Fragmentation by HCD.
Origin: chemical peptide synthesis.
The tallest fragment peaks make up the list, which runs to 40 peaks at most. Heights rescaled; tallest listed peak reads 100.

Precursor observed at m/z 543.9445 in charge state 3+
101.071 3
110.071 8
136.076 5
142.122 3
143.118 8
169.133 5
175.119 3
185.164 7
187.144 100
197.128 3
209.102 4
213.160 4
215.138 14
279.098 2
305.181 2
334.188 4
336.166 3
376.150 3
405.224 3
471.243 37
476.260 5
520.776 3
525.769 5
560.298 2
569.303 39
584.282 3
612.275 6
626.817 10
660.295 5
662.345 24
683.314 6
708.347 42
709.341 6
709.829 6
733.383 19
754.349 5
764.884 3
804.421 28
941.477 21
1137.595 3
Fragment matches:
  175.119 y1 +R
  662.345 y6
  733.383 y7 +A
  804.421 y8 +A
  941.477 y9 +H
  471.243 y9 2+
  520.776 y10 2+ +V
  1137.595 y11 +P
  569.303 y11 2+
  626.817 y12 2+ +D
  708.347 y13 2+ +Y
  764.884 y14 2+ +I
  215.138 b2 +TI
  560.298 y11-H2O 2+
  197.128 b2-H2O
  187.144 a2
  209.102 int. HA
  279.098 int. YD
  334.188 int. PVH
  376.150 int. YDP
  405.224 int. PVHA
  476.260 int. PVHAA
  110.071 immonium H
  136.076 immonium Y
First choice: TIYDPVHAAPTTSTR
Certainty: 0.99
Other possibilities: none
Monoisotopic mass: 1628.8158 Da
Share of listed intensity explained: 83%
Bonds covered: 10 of 14
Order taken from the database: P10-T14